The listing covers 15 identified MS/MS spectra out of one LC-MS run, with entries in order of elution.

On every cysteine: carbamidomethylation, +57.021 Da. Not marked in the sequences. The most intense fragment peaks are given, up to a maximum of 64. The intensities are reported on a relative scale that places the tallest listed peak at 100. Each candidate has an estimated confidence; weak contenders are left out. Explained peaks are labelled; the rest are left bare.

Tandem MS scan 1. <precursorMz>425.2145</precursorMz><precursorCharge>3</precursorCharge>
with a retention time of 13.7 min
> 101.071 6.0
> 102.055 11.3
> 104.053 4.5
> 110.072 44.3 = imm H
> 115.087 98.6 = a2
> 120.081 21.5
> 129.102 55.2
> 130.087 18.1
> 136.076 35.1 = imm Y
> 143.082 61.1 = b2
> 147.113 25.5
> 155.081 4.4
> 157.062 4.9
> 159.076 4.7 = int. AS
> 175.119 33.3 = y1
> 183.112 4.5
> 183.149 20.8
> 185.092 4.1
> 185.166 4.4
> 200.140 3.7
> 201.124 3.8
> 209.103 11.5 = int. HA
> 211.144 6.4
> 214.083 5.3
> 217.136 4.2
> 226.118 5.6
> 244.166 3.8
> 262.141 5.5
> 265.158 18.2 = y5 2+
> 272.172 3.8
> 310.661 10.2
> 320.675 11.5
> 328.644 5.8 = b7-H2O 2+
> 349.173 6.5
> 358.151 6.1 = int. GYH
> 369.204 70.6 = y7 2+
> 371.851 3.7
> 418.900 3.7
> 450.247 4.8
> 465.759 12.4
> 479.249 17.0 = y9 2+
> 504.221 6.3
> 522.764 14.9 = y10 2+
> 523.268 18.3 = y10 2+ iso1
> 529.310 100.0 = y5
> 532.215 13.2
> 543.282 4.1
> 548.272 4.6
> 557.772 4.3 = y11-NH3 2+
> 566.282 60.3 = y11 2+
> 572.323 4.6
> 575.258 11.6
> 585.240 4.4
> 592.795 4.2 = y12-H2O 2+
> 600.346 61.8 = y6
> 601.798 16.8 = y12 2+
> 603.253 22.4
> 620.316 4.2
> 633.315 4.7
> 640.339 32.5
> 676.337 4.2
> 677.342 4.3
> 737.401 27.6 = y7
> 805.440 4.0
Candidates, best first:
  AASSGYHAPASVR (99%)
Modifications: none
Precursor mass error: +0.4 ppm
Residues the ladder does not order: G5-Y6, P9-V12

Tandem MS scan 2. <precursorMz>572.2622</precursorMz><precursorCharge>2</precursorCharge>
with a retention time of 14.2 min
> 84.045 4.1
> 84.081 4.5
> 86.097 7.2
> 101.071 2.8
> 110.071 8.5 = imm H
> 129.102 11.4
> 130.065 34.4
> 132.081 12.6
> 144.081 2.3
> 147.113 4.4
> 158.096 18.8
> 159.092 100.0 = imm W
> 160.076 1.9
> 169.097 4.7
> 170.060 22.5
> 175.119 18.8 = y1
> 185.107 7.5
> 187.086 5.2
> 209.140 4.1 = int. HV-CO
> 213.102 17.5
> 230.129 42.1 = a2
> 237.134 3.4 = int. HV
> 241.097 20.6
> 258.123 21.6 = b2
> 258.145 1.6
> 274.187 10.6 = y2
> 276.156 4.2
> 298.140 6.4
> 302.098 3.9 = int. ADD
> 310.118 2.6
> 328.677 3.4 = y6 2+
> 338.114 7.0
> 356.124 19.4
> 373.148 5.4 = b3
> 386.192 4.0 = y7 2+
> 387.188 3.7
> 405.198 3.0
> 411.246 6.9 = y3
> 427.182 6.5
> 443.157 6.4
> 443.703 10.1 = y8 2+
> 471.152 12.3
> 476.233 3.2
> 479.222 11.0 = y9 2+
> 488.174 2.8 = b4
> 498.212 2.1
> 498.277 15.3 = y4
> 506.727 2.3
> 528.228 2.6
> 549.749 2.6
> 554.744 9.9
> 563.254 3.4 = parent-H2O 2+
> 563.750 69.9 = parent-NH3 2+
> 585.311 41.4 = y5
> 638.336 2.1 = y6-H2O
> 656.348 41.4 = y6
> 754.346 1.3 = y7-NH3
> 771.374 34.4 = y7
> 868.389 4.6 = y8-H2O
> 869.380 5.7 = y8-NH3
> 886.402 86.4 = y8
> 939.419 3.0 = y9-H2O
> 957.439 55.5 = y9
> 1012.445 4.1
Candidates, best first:
  WADDASSHVR (99%)
Modifications: none
Precursor mass error: -0.6 ppm
Residues the ladder does not order: none

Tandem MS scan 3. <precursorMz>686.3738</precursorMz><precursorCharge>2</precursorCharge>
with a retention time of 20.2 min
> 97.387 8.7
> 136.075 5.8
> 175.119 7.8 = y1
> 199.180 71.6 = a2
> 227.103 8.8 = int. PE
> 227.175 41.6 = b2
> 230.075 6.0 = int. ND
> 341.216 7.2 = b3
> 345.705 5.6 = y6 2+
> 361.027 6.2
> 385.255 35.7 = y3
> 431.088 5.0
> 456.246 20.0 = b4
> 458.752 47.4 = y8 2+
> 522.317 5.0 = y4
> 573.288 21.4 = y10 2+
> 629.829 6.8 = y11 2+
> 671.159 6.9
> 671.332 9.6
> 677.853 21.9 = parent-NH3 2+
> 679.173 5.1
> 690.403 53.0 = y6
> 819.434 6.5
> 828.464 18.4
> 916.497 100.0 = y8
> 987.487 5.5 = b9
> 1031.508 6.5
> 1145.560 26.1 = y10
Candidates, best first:
  LINDPEPAHPLR (99%)
Modifications: none
Precursor mass error: +1.7 ppm
Residues the ladder does not order: P5-E6, P7-A8, P10-L11

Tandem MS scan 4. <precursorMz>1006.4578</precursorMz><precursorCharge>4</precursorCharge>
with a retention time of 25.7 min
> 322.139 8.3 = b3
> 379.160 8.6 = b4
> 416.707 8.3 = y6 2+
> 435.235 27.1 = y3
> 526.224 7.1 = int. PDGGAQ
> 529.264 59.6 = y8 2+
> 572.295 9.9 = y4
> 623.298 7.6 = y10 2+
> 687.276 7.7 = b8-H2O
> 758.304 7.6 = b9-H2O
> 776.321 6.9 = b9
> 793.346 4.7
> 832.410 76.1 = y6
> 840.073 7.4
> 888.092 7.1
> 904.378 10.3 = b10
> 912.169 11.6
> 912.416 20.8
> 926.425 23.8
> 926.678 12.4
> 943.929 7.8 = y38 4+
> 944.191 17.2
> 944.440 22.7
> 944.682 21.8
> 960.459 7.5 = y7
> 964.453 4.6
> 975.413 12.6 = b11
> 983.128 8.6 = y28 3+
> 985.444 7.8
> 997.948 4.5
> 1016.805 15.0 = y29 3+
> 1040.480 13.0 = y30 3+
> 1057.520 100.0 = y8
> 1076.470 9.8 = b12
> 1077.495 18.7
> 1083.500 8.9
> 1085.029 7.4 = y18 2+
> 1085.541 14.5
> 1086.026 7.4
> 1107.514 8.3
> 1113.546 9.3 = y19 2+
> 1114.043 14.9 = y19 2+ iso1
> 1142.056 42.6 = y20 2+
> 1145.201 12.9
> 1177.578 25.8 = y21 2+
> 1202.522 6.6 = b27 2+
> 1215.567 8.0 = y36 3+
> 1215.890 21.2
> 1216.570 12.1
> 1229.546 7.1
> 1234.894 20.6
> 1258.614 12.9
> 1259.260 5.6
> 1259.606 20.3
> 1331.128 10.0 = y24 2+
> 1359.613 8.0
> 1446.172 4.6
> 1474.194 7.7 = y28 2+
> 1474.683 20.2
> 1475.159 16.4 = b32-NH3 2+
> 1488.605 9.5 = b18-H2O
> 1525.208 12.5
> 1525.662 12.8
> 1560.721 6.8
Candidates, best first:
  SYAGPDGGAQATGGGDGSYAGGPQRPAPYNSTPQPYHPYR (90%)
Modifications: none
Precursor mass error: +0.4 ppm
Residues the ladder does not order: S1-Y2, P5-A9, G13-D16, G17-Y19, P23-A27, P28-N30, S31-T32, P35-Y36, P38-R40

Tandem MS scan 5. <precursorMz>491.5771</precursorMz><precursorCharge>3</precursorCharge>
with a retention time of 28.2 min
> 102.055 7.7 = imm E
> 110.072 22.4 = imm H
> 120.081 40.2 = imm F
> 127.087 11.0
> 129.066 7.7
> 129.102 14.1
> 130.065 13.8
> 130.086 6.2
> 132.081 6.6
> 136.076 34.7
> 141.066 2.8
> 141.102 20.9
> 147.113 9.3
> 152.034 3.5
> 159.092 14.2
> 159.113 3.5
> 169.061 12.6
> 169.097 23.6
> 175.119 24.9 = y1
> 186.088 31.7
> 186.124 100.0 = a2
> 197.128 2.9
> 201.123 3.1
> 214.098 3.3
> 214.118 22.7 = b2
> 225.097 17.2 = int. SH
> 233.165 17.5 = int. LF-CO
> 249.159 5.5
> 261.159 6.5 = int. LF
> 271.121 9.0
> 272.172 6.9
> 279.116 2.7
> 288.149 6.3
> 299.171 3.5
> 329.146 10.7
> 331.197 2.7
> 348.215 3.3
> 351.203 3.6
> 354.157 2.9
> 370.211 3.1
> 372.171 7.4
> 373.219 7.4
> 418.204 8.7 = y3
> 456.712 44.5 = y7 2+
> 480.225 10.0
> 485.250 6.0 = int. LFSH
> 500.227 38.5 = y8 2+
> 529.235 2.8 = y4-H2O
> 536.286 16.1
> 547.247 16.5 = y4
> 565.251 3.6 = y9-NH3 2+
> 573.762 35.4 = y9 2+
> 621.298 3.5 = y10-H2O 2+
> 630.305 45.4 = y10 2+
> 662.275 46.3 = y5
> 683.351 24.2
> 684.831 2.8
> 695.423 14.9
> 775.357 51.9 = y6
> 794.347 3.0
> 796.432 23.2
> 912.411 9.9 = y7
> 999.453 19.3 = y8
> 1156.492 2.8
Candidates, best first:
  NVLFSHLDENER (99%)
Modifications: none
Precursor mass error: +2.7 ppm
Residues the ladder does not order: N1-V2, N10-E11

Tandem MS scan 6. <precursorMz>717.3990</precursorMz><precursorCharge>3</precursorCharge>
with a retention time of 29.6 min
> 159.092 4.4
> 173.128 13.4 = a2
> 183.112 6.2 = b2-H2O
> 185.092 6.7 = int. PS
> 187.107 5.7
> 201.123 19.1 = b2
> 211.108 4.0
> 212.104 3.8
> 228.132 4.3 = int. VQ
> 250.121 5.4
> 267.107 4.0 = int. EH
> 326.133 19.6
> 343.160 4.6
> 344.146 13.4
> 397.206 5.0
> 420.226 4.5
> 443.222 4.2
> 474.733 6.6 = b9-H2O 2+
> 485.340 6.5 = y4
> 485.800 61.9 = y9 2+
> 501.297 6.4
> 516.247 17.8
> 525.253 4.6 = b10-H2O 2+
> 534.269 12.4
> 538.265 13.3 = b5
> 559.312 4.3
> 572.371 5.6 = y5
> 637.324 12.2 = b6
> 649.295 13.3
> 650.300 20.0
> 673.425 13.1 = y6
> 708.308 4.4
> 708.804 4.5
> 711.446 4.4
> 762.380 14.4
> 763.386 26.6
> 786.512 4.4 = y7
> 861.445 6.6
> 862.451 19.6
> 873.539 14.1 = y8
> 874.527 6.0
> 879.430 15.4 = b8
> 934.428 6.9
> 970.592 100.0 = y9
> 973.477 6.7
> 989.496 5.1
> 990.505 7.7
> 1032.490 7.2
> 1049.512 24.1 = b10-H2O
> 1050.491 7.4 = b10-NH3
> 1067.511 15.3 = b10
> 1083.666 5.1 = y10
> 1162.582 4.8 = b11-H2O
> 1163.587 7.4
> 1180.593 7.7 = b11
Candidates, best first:
  SIEHAVQNSTLPSITSPIKK (99%)
Modifications: none
Precursor mass error: +0.4 ppm
Residues the ladder does not order: S1-I2, E3-A5, Q7-N8, S9-T10, P17-K20

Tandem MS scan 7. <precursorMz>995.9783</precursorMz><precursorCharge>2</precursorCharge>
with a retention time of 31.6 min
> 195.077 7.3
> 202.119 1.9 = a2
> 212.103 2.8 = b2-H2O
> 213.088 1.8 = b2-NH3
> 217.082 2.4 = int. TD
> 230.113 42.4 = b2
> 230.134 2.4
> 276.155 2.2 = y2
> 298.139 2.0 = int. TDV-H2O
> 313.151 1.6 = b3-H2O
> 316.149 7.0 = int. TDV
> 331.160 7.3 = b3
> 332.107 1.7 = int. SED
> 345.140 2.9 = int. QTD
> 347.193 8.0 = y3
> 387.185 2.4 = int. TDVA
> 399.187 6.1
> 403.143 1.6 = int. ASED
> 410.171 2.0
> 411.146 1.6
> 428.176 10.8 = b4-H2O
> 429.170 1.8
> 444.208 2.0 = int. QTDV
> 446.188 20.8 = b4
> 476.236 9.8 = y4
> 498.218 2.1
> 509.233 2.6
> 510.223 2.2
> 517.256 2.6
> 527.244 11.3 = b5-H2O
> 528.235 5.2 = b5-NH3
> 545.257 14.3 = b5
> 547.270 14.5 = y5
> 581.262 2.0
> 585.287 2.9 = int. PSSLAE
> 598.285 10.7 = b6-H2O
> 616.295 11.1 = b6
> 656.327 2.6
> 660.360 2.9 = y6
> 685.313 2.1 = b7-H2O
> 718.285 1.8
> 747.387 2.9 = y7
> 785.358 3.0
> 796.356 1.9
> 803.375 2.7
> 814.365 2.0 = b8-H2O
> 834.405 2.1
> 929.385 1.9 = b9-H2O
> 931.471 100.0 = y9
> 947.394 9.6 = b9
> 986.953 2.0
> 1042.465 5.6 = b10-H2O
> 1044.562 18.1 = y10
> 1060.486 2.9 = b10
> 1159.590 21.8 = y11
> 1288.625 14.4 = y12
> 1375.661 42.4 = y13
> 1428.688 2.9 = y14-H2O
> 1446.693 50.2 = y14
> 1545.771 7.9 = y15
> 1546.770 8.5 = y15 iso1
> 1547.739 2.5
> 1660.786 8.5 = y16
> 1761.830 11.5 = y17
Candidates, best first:
  TQTDVASEDIPSSLAEAEK (99%)
Modifications: none
Precursor mass error: +2.1 ppm
Residues the ladder does not order: T1-Q2, P11-S12, E18-K19

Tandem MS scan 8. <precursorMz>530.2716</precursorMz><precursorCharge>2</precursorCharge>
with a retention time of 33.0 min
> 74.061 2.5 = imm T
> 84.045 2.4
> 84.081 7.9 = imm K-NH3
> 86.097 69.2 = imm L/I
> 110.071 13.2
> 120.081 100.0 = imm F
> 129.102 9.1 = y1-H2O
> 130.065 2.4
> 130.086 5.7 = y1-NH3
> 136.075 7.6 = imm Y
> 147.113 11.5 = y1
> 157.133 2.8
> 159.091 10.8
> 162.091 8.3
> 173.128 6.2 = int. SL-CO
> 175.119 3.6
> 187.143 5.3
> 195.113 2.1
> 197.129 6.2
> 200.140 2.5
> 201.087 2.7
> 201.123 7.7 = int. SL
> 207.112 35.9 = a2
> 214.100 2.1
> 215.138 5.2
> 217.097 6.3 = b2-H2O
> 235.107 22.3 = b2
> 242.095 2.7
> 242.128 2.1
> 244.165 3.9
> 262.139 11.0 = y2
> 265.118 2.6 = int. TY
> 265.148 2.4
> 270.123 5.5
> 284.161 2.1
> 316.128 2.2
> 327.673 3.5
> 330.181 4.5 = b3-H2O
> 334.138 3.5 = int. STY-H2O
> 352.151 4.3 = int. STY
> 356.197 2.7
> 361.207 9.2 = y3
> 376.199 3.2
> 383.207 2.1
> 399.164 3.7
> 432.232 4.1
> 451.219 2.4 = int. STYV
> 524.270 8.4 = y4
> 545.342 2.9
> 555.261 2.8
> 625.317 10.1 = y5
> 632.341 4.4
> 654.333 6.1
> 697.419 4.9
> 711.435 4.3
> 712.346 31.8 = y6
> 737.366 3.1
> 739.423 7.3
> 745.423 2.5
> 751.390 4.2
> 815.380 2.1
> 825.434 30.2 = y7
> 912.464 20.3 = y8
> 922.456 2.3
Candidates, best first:
  FSLSTYVDK (99%)
Modifications: none
Precursor mass error: +0.2 ppm
Residues the ladder does not order: none

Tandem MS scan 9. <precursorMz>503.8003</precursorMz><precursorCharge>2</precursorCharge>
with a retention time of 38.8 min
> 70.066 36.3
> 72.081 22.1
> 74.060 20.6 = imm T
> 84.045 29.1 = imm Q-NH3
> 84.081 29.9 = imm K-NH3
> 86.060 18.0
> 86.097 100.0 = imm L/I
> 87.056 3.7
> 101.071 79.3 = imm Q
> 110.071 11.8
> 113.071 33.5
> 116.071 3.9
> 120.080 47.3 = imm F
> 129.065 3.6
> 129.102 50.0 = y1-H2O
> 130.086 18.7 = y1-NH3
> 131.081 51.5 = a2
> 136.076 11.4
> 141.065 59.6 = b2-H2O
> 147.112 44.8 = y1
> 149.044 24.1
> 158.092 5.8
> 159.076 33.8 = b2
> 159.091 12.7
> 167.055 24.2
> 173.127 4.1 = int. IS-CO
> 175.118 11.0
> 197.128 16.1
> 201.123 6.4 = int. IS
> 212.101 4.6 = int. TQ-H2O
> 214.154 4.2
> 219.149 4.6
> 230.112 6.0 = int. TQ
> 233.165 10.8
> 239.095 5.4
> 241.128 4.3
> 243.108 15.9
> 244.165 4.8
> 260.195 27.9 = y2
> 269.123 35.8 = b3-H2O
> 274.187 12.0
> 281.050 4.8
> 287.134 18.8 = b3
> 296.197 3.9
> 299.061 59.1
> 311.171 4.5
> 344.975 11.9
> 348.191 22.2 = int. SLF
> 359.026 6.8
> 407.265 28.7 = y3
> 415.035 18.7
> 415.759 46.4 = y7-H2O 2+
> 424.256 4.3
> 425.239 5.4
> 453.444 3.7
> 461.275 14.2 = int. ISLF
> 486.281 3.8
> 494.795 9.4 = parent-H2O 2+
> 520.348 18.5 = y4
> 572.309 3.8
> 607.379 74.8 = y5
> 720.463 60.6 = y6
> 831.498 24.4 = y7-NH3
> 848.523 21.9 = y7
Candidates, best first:
  GTQISLFLK (99%)
Modifications: none
Precursor mass error: +0.2 ppm
Residues the ladder does not order: G1-T2

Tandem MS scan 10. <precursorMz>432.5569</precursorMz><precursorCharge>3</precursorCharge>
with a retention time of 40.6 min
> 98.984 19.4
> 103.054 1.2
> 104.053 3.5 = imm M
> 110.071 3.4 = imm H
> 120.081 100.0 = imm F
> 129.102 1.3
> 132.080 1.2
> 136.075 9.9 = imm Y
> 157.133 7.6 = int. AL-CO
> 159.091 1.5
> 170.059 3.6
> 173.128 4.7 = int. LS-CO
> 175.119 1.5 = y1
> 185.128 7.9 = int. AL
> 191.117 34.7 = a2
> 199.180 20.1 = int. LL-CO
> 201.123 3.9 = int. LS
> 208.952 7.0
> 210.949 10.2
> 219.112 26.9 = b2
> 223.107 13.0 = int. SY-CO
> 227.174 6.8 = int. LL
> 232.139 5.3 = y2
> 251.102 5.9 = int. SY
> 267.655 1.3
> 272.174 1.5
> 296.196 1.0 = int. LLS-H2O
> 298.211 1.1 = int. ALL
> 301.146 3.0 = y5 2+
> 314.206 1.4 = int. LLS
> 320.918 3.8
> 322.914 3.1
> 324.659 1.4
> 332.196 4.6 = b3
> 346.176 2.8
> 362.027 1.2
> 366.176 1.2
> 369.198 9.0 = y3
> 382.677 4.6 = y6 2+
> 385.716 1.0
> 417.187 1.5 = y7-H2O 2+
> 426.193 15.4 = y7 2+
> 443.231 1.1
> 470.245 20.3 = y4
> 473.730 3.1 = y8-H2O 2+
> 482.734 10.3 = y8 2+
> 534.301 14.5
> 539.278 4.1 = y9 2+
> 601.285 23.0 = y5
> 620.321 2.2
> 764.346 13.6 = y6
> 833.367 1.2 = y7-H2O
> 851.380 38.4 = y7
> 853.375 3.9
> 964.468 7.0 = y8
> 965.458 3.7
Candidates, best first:
  FALLSYMTHGR (99%)
Modifications: none
Precursor mass error: -0.3 ppm
Residues the ladder does not order: F1-A2

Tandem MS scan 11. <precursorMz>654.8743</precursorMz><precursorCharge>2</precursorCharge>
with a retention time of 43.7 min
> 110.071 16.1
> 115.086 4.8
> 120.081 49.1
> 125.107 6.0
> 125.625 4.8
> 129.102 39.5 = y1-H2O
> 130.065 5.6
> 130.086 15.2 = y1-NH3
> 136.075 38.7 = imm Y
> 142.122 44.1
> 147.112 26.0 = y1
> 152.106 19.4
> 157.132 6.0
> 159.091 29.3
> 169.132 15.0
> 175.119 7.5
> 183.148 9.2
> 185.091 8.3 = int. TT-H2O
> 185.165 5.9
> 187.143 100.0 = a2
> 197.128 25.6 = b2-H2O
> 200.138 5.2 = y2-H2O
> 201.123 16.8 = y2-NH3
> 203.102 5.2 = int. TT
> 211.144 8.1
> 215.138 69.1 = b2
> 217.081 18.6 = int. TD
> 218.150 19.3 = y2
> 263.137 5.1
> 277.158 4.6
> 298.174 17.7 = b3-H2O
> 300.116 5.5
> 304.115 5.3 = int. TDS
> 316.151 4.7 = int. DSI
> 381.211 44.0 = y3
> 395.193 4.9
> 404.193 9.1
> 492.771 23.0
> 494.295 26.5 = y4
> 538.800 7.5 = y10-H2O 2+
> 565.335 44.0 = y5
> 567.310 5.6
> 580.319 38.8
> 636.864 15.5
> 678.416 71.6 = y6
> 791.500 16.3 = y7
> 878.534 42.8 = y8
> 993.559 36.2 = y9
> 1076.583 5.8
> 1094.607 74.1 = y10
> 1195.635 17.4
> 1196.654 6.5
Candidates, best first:
  LTTDSILALYAK (99%)
Modifications: none
Precursor mass error: +0.3 ppm
Residues the ladder does not order: L1-T2

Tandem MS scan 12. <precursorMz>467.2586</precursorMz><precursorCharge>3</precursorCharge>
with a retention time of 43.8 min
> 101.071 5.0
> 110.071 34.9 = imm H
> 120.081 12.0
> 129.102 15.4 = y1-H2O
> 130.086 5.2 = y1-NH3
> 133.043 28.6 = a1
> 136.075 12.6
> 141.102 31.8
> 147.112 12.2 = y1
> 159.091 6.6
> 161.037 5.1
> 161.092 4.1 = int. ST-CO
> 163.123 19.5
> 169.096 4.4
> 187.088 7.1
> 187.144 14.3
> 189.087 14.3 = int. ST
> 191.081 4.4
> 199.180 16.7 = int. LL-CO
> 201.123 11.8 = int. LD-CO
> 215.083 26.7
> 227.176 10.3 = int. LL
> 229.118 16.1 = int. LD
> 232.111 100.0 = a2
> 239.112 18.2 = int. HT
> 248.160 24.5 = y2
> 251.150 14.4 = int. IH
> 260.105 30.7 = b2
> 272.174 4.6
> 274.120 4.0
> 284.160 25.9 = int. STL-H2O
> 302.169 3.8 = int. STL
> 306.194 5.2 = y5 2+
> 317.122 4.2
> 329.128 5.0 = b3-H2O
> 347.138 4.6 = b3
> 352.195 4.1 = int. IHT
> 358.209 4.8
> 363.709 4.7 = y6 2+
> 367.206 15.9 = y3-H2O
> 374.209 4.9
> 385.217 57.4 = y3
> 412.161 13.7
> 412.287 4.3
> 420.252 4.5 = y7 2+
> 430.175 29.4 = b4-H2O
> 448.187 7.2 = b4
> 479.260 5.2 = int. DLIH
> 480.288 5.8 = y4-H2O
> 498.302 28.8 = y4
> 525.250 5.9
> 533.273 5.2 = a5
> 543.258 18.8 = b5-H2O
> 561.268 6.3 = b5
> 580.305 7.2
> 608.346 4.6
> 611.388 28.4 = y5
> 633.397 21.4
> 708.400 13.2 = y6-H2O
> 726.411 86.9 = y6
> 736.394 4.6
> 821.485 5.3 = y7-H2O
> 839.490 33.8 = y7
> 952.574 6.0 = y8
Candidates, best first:
  CVSTLLDLIHTK (99%)
Modifications: only the fixed ones
Precursor mass error: -0.1 ppm
Residues the ladder does not order: C1-V2

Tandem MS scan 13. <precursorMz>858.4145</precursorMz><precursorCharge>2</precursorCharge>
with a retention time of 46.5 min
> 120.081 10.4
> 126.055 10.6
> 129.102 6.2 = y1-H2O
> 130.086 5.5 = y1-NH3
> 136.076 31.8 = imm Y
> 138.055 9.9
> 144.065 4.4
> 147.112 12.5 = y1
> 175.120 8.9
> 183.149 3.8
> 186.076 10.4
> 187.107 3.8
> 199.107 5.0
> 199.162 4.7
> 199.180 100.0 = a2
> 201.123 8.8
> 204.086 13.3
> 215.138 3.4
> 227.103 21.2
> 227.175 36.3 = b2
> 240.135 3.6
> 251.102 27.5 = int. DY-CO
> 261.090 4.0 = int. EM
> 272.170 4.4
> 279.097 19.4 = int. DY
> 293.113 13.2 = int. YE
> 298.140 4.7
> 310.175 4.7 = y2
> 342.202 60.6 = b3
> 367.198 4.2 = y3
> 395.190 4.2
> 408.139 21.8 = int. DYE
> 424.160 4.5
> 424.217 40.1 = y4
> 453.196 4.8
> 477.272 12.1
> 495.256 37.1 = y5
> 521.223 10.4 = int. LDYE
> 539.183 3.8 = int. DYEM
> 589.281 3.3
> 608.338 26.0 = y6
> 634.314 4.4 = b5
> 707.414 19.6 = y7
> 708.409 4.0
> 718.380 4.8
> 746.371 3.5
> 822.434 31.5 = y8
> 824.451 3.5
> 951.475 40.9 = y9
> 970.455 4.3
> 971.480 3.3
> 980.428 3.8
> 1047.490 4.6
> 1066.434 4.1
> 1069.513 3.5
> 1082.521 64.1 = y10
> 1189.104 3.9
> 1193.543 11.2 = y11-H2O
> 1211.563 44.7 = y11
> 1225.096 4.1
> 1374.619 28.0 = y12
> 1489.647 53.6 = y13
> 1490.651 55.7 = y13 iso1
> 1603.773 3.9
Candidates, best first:
  LLDYEMEDVLAGGYK (99%)
Modifications: none
Precursor mass error: +1.2 ppm
Residues the ladder does not order: none

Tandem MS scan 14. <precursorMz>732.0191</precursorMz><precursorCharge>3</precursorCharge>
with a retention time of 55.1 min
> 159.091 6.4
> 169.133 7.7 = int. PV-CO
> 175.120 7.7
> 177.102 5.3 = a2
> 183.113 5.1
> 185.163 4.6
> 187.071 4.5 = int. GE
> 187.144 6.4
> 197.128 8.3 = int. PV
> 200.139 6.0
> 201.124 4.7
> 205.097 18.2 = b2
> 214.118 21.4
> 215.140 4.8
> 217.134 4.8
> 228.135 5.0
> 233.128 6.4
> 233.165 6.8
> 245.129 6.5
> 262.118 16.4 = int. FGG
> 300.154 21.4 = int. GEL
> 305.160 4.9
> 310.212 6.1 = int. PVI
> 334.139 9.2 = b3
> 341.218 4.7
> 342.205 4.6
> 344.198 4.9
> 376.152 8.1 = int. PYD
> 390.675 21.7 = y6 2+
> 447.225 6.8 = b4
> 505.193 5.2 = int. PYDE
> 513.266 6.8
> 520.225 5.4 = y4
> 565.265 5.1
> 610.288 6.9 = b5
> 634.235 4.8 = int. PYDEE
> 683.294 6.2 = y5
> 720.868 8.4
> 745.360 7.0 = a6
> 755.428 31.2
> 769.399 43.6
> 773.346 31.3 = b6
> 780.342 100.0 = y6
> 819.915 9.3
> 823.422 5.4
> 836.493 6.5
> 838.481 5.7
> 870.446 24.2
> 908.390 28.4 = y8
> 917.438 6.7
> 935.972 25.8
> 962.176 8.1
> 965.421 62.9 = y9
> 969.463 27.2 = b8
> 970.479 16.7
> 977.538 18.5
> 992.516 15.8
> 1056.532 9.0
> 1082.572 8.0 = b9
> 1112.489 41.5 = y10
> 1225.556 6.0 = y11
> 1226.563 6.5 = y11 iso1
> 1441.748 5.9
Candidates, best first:
  FGELYYPVIFGGAPYDEEK (99%)
Modifications: none
Precursor mass error: +2.2 ppm
Residues the ladder does not order: F1-G2, P7-V8, G12-A13, D16-K19

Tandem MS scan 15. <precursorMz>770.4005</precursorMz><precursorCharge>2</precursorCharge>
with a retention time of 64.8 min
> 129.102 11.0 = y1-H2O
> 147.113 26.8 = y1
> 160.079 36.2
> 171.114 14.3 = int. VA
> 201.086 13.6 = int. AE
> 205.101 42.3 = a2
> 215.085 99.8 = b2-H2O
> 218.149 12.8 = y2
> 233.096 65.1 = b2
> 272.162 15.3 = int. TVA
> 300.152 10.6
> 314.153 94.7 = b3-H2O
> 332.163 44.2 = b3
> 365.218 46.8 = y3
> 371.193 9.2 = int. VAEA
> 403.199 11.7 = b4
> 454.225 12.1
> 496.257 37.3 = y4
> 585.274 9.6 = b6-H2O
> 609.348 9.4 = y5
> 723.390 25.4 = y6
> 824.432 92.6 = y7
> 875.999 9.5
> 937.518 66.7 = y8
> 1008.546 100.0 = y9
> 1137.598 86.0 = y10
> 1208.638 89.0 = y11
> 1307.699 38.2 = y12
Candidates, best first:
  MTVAEALTNLMFAK (99%)
Modifications: none
Precursor mass error: +1.8 ppm
Residues the ladder does not order: M1-T2

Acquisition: Comparative proteomics of salivary glands from two phytophagous stink bugs, the invasive brown marmorated stink bug and the native southern green stink bug, to characterise salivary proteins potentially involved in plant-insect interactions. Salivary glands were dissected from mature females of each species and analysed by LC-MS/MS. Conditions of this sample: material: salivary glands (mature females); extract: soluble protein, trypsin digest. The peptides result from digestion with trypsin. Analysis was carried out on Q Exactive Plus.